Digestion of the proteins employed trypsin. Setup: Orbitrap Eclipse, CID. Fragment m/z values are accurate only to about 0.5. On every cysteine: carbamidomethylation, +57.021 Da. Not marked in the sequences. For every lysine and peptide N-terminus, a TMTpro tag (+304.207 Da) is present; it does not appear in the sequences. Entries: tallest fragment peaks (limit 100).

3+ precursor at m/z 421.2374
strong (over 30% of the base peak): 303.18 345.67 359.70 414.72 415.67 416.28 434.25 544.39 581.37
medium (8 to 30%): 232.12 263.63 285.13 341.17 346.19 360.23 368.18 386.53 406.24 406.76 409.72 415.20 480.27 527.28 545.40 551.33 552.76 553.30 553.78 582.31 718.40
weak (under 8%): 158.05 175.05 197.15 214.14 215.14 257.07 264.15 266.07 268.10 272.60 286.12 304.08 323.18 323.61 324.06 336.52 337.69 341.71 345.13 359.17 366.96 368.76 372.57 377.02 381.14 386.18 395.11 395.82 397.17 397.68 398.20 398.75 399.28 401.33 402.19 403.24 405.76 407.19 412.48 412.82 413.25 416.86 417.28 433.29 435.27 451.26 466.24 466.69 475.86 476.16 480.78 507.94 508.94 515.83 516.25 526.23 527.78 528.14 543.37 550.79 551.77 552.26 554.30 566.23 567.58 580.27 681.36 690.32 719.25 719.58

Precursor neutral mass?
First m/z − 1.00728, then × 3: 1260.690 Da.

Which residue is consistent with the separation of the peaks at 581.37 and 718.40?
Peak-to-peak difference 137.03; matches histidine (H), residue mass 137.06.

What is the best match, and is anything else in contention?
EFHQIAGR
P(correct): 0.99

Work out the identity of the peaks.
175.05 y1
232.12 y2
285.13 y3-18
303.18 y3
341.17 y6^2
359.70 b3^2
406.24 a1
414.72 y7^2
416.28 y4
434.25 b1
435.27 b1 M+1
480.27 b5^2
515.83 b6^2
527.28 y5-17
544.39 y5 or b7^2
553.30 a2
581.37 b2
582.31 b2 M+1
718.40 b3
719.25 b3 M+1

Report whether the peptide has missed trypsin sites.
No missed sites.